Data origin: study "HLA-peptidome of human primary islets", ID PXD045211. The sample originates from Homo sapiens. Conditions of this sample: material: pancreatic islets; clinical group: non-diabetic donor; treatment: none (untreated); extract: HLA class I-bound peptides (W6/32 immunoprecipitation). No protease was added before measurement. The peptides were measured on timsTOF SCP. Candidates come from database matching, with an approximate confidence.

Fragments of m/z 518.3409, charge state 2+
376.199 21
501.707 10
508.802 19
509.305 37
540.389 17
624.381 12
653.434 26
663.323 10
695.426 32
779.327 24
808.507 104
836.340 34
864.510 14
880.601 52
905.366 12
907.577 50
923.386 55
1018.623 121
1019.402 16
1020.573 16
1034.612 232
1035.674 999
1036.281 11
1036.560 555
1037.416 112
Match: KVLAKQLVH
Confidence: 0.90
Modified residues: none | Formula: C48H86N14O11 | Monoisotopic mass: 1034.6600 Da | Intensity explained: 49% | From protein: Charged multivesicular body protein 2b (CHMP2B, Q9UQN3) | Residues: 59-67 | Protein's organism: Homo sapiens | Neutral mass: 1034.667 Da | Stretches of unproven order: Q6-V8
Fragment assignments:
- parent, 1035.674
- y7, 808.507
- b8, 880.601
- y8, 907.577
- y6, 695.426
- b5, 540.389
- y5, 624.381